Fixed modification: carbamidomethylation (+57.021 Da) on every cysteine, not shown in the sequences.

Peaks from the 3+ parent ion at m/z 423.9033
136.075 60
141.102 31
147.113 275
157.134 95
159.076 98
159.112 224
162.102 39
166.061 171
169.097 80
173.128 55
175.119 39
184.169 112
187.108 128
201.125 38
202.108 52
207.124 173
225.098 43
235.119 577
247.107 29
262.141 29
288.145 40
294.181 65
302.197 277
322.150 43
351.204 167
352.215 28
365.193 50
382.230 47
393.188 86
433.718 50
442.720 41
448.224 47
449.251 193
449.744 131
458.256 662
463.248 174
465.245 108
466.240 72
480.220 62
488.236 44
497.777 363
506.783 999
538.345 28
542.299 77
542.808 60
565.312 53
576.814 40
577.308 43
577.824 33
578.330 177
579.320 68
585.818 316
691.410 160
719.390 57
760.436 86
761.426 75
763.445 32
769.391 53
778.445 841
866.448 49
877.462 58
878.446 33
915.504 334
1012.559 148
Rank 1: VSAPHSILNGFK (secure)
Modified residues: none
Monoisotopic mass: 1268.6877 Da
Precursor error: +0.3 ppm
Explained intensity: 76%
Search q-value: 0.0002
Protein match: 60S acidic ribosomal protein P0 (RvY_18550-1, A0A1D1W672)
Position in protein: 235-246
Taxon: Ramazzottius varieornatus
Observed mass: 1268.688 Da
Fragment ions:
ion	m/z
y(1)	147.11
y(2)	294.18
y(3)	351.20
y(4)	465.25
y(5)	578.33
y(6)	691.41
y(7)	778.45
y(8)	915.50
y(8)++	458.26
y(9)	1012.56
y(9)++	506.78
y(10)++	542.30
y(11)++	585.82
b(2)	187.11
y(7)-H2O	760.44
y(7)-NH3	761.43
y(8)-H2O++	449.25
y(8)-NH3++	449.74
y(9)-H2O++	497.78
y(11)-H2O++	576.81
y(11)-NH3++	577.31
b(2)-H2O	169.10
a(2)	159.11
int. SA	159.08
int. SI-CO	173.13
int. SI	201.13
int. PH-CO	207.12
int. HS	225.10
int. PH	235.12
int. PHS	322.15
int. SAPH	393.19

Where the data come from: The study's record names Ramazzottius varieornatus and Hypsibius exemplaris. The sample: material: storage cells; treatment: starved 48 h. Cleaved with trypsin. The spectra come from Orbitrap Exploris 480, and fragmentation was by HCD.